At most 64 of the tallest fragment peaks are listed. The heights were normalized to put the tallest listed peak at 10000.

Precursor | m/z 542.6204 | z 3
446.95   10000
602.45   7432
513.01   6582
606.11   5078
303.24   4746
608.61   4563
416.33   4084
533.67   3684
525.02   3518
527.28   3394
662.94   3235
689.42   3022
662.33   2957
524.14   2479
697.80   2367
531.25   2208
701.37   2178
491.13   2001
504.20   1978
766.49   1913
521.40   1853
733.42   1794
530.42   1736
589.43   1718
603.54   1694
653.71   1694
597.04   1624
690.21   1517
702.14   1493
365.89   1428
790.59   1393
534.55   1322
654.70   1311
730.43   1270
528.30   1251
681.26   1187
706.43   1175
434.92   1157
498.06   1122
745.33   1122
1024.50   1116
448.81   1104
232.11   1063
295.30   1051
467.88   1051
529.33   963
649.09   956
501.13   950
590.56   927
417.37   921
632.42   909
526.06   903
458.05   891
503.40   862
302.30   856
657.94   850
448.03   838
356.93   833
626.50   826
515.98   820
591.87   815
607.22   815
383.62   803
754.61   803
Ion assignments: 232.11 = y2; 303.24 = y3; 416.33 = y4; 602.45 = y5; 730.43 = y6; 365.89 = y6²⁺; 632.42 = y10²⁺; 689.42 = y11²⁺; 733.42 = b6; 448.81 = b7²⁺; 1024.50 = b8; 513.01 = b8²⁺; 606.11 = b9²⁺; 662.33 = b10²⁺; 597.04 = b9-H2O²⁺; 417.37 = y4 iso1; 603.54 = y5 iso1
Peptide: FTNKELYQWLAGR
Estimated confidence: 0.99
PTMs: none; Elemental formula: C76H112N20O20; Calculated mass: 1624.8362 Da; Error: +2.0 ppm; Share of listed intensity explained: 37%; Bond coverage: 8 of 12; Order not fixed by the main ion series: F1-T2, K4-L6, G12-R13

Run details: Species listed for the study: Bathymodiolus thermophilus and Bathymodiolus azoricus. The protein sample was treated with trypsin for digestion. Fragment m/z values are accurate only to about 0.5.